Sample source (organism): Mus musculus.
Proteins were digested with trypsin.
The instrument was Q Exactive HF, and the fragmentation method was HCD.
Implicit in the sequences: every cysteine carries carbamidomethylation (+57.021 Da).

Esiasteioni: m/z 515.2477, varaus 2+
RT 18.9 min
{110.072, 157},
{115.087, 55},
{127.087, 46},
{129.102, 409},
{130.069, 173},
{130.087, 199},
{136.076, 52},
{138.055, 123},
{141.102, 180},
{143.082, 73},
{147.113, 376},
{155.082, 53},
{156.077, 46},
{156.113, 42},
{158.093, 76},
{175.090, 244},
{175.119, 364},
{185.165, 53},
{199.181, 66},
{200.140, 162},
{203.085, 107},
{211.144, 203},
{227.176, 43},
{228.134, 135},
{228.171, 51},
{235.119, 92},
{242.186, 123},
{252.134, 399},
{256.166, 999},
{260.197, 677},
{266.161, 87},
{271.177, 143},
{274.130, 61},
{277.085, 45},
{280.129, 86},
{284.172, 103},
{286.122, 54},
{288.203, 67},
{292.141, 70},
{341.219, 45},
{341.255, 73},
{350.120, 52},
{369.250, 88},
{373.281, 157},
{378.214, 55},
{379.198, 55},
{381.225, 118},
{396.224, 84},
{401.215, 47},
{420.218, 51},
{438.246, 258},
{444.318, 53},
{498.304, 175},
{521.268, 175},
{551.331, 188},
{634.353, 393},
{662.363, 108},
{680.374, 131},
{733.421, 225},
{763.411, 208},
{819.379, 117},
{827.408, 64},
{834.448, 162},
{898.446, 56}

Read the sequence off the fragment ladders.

With m/z 515.2477 and charge 2+, the precursor has a neutral mass of 1028.481 Da.

y series, C-terminal residue first, counted from water plus a proton (19.018):
y1 147.113: +128.095 = K
y2 284.172: +137.059 = H
y3 381.225: +97.053 = P
y4 438.246: +57.021 = G
y5 551.331: +113.085 = L/I
y6 680.374: +129.043 = E
y7 827.408: +147.034 = M(+15.99)
y8 898.446: +71.038 = A
The last y ion falls 131.04 short of MH+, which corresponds to M

We read the b series from the N-terminus, starting from a proton (1.007):
b2 203.085: +202.078 = possibly A + M, or D + S, or T + T
b3 350.120: +147.035 = M(+15.99)

Assigned peptide MAM[+15.9949]ELGPHK, theoretical mass 1028.478 Da. The masses do not tell L from I, so that choice is not read from the ladders.

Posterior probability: 0.99
Labelled peaks:
| m/z | ion |
|---|---|
| 110.072 | imm. H |
| 129.102 | y(1)-H2O+ |
| 130.087 | y(1)-NH3+ |
| 147.113 | y(1)+ |
| 175.090 | a(2)+ |
| 203.085 | b(2)+ |
| 266.161 | y(2)-H2O+ |
| 284.172 | y(2)+ |
| 286.122 | b(3)-CH4SO+ |
| 292.141 | int(GPH) |
| 350.120 | b(3)+ |
| 381.225 | y(3)+ |
| 438.246 | y(4)+ |
| 551.331 | y(5)+ |
| 662.363 | y(6)-H2O+ |
| 680.374 | y(6)+ |
| 763.411 | y(7)-CH4SO+ |
| 819.379 | b(8)-CH4SO+ |
| 827.408 | y(7)+ |
| 834.448 | y(8)-CH4SO+ |
| 898.446 | y(8)+ |